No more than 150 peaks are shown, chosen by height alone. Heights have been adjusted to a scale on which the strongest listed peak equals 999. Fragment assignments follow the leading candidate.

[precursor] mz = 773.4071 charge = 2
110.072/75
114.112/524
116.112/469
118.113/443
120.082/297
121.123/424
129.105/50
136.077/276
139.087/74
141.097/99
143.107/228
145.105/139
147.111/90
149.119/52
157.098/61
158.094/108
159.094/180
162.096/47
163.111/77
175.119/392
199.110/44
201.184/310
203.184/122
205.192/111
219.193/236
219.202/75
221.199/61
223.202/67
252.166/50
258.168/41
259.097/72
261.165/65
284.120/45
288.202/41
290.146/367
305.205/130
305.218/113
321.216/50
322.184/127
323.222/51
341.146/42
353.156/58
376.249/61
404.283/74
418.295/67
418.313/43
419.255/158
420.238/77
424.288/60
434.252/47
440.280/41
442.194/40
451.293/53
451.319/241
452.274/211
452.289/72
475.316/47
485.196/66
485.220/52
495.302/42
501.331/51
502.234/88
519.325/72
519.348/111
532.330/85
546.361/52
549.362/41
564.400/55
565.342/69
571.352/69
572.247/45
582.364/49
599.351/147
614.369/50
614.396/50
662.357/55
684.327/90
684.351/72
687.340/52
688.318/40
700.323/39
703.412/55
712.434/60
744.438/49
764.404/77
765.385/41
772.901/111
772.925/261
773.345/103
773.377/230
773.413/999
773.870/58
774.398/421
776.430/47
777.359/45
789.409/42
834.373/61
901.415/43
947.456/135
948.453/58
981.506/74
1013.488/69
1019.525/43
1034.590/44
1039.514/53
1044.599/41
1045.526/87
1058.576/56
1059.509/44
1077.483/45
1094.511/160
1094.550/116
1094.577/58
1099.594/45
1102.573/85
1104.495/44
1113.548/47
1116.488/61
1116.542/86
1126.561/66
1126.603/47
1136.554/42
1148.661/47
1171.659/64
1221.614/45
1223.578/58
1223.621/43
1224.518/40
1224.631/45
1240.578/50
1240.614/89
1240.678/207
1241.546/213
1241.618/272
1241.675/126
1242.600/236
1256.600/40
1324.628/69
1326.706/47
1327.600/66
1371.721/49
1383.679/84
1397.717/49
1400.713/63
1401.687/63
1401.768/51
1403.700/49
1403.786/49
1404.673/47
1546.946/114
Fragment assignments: tag reporter = 114.112; tag reporter = 116.112; tag reporter = 118.113; y1-17 = 158.094; y1 = 175.119; y2 = 290.146; a1 = 424.288; b1 = 452.274; y4-17 = 485.196; y4 = 502.234; a2 = 571.352; b2 = 599.351; b3 = 712.434; precursor-18^2+ = 764.404; y6 = 777.359; y7 = 834.373; y8 = 947.456; y8 M+1 = 948.453; b6 = 1044.599; y9 = 1094.511
Plausible peptides:
1) [iTRAQ8plex]-FFIGQFPDDR	0.90
Elemental formula: C66[13C]7H104N17[15N]O19
Theoretical neutral mass: 1544.7930 Da
Error: +4.3 ppm
Share of listed intensity explained: 23%
Bonds covered: 7 of 9
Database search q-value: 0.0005

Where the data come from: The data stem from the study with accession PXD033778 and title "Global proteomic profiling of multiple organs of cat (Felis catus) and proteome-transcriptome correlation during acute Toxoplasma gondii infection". Sample from Felis catus. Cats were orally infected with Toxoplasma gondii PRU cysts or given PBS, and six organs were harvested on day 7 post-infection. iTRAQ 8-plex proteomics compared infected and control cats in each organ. Experimental condition: time: 7 days post-infection. Protease: trypsin. Source instrument: TripleTOF 5600.